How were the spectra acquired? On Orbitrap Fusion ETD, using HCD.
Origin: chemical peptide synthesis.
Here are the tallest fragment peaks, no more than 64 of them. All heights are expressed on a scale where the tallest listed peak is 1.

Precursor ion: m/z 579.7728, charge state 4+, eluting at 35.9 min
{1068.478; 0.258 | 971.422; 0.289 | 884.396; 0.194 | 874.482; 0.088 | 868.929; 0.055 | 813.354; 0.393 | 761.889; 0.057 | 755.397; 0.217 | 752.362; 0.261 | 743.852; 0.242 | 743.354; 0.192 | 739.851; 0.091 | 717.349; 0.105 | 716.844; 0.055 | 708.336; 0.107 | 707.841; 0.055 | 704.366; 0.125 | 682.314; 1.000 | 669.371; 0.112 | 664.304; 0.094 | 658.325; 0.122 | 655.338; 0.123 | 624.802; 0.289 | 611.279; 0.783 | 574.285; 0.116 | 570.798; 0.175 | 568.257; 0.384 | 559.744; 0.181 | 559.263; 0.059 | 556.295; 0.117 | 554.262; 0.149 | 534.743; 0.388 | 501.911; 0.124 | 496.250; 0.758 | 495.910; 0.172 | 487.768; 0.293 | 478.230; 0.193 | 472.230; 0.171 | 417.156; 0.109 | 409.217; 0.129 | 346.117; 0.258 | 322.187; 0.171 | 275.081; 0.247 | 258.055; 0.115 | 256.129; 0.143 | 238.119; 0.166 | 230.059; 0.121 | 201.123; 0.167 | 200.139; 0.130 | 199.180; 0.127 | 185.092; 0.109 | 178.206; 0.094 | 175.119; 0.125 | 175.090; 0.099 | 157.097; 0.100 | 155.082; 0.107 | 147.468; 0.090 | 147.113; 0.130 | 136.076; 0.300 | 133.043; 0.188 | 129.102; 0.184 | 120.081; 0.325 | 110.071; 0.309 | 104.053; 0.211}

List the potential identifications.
{"C[+57.0215]NAAYPHLAHLPSAMADSSFR": 0.99}

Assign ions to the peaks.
[(104.053, "immonium M"), (110.071, "immonium H"), (120.081, "immonium F"), (133.043, "a1"), (136.076, "immonium Y"), (157.097, "internal PS-CO"), (175.119, "y1"), (185.092, "internal PS"), (238.119, "internal PSA-H2O"), (256.129, "internal PSA"), (258.055, "b2-NH3"), (275.081, "b2"), (322.187, "y2"), (346.117, "b3"), (409.217, "y3"), (417.156, "b4"), (478.230, "b13 3+"), (496.250, "y4"), (501.911, "b14 3+"), (534.743, "y10 2+"), (556.295, "internal PHLAH"), (559.744, "b10-NH3 2+"), (568.257, "b10 2+"), (611.279, "y5"), (624.802, "b11 2+"), (664.304, "y6-H2O"), (682.314, "y6"), (707.841, "b13-H2O 2+"), (708.336, "b13-NH3 2+"), (716.844, "b13 2+"), (743.354, "b14-H2O 2+"), (743.852, "b14-NH3 2+"), (752.362, "b14 2+"), (813.354, "y7"), (868.929, "y16 2+"), (884.396, "y8"), (971.422, "y9"), (1068.478, "y10")]

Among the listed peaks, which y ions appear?
y1, y2, y3, y4, y5, y6, y7, y8, y9, y10 and y16.

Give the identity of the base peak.
m/z 682.314 is due to y6, that is, the last 6 residues (ADSSFR), charge 1+.

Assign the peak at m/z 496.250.
m/z 496.250 is identified as y4, representing the last 4 residues (SSFR), charge 1+.